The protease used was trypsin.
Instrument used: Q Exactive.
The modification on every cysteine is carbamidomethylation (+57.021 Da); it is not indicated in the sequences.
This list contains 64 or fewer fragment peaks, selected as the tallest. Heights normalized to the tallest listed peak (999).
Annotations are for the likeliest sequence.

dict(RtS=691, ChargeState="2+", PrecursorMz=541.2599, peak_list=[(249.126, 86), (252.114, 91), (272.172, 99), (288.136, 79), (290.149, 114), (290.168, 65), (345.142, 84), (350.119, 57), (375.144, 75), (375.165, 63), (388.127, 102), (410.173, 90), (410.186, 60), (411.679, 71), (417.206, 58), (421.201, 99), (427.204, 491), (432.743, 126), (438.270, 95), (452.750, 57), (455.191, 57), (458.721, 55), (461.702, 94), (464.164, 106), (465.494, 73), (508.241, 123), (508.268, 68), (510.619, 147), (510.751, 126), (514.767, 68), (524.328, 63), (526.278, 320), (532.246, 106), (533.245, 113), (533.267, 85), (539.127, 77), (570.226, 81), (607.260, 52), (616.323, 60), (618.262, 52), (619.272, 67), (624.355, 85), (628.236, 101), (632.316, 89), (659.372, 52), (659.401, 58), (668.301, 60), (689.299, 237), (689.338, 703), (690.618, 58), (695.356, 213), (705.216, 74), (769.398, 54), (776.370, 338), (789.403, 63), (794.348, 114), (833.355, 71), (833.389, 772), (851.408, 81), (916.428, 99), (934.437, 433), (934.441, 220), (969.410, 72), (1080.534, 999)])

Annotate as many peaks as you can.
y2: 290.149
y3: 427.204
y4: 526.278
y5: 689.338
y6: 776.370
y7: 833.389
y7^2: 417.206
y8: 934.437
b2: 249.126
y3-NH3: 410.173
y4-H2O: 508.268
y8-H2O: 916.428
y8-H2O^2: 458.721
b3-H2O: 288.136
b4-H2O: 375.165
prec-H2O^2: 532.246

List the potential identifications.
1. FTGSYVHDR (0.99)

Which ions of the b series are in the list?
b2.